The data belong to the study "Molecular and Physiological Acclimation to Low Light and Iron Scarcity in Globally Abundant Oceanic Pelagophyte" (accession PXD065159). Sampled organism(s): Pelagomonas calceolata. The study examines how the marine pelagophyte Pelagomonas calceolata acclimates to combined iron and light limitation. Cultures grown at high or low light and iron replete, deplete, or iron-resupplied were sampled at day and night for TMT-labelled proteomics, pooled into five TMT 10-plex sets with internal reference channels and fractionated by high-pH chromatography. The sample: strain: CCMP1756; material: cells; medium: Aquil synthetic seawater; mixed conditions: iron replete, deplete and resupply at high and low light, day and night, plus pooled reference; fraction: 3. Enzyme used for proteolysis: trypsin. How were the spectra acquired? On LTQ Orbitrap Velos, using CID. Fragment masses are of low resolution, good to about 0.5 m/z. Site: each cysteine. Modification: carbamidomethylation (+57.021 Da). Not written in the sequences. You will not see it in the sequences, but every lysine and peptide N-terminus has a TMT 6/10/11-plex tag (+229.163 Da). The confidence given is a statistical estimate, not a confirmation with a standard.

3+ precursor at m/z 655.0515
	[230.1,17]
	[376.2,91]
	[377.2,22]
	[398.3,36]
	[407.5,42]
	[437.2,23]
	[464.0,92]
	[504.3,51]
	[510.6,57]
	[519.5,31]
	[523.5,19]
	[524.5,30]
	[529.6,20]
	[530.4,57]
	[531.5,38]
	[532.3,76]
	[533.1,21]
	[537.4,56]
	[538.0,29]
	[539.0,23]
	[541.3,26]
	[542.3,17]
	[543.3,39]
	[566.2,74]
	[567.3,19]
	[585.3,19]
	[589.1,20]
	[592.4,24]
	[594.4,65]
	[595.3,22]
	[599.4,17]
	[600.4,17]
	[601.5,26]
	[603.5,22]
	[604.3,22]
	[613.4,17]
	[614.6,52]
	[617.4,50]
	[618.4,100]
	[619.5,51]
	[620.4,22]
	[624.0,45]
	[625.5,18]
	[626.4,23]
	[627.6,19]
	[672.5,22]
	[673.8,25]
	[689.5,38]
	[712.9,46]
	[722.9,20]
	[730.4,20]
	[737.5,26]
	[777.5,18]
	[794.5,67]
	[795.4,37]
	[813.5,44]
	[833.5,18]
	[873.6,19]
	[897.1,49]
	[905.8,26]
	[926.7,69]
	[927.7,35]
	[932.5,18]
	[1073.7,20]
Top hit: QIQTLLFGGSANQK
Chance of being right: 99%
Theoretical neutral mass: 1962.1304 Da
Share of listed intensity explained: 39%
Backbone bonds with an ion: 10 of 13
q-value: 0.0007
Peak annotations: 376.2: y1, 377.2: y1 isotope, 504.3: y2, 519.5: y8++, 537.4: b7++, 566.2: b8++, 594.4: b9++, 599.4: b3, 618.4: y3, 619.5: y3 isotope, 672.5: y4-NH3 or a4, 689.5: y4, 730.4: b12++, 794.5: b13++, 813.5: b5, 833.5: y6, 926.7: b6, 927.7: b6 isotope, 1073.7: b7